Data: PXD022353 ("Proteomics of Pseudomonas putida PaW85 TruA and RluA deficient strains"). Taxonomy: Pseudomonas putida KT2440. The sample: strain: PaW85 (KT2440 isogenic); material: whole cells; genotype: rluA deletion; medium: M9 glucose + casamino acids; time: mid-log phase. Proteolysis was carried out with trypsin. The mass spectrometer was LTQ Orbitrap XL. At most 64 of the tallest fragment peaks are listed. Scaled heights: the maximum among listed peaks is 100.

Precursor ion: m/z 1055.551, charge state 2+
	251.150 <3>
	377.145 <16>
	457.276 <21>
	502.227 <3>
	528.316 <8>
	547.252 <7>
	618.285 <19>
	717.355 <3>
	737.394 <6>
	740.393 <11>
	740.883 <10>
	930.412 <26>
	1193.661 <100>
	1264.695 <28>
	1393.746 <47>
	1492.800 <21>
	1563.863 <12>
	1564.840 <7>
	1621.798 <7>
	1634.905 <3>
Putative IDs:
#1 FGGDVAAVEAPAAVQAQAPAAAK (strong, 90%)
Calculated mass: 2109.0855 Da
Explained intensity: 80%
Backbone bonds with an ion: 9 of 22
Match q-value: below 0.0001
From protein: Chemotaxis protein CheA (cheA, Q88EW4)
Protein positions: 297-319
Neutral mass: 2109.087 Da
Matched peaks:
	251.150 <3> unknown
	377.145 <16> b4
	457.276 <21> y5
	502.227 <3> unknown
	528.316 <8> y6
	547.252 <7> b6
	618.285 <19> b7
	717.355 <3> b8
	737.394 <6> unknown
	740.393 <11> unknown
	740.883 <10> unknown
	930.412 <26> unknown
	1193.661 <100> y13
	1264.695 <28> y14
	1393.746 <47> y15
	1492.800 <21> y16
	1563.863 <12> y17
	1564.840 <7> unknown
	1621.798 <7> unknown
	1634.905 <3> y18